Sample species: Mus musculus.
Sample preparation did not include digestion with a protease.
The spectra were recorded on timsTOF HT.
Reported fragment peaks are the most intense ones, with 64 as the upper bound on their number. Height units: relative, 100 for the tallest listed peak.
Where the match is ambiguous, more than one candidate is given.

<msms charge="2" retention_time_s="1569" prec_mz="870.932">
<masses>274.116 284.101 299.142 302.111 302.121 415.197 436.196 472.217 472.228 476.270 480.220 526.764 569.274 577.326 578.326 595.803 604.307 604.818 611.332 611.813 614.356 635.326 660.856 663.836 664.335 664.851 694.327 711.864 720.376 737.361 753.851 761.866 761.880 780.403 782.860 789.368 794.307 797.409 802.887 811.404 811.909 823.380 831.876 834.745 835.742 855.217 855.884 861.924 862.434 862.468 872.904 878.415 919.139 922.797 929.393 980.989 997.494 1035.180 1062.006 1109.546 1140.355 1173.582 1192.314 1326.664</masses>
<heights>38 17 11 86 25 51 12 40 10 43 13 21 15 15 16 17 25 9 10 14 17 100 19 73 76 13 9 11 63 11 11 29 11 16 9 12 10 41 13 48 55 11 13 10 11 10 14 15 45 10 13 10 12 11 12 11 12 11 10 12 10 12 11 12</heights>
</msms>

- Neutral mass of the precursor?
  The m/z less the proton mass (1.00728), all multiplied by 2, is 1739.849 Da.

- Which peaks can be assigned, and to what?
  a(2) 274.116
b(2)-H2O 284.101
b(2) 302.111
b(3) 415.197
b(4) 472.217
y(4) 476.270
b(5) 569.274
y(5) 577.326
y(12)++ 635.326
y(13)++ 663.836
y(13)++ 13C 664.335
y(14)-NH3++ 711.864
y(14)++ 720.376
b(14)++ 761.866
b(15)-NH3++ 802.887
b(15)++ 811.404
b(15)++ 13C 811.909
precursor-H2O++ 861.924
y(13) 1326.664

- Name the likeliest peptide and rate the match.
    DWIGPPNNNGVTKEVT | 99%

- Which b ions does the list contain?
  b2, b3, b4, b5, b14 and b15.

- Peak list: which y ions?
  y4, y5, y12, y13 and y14.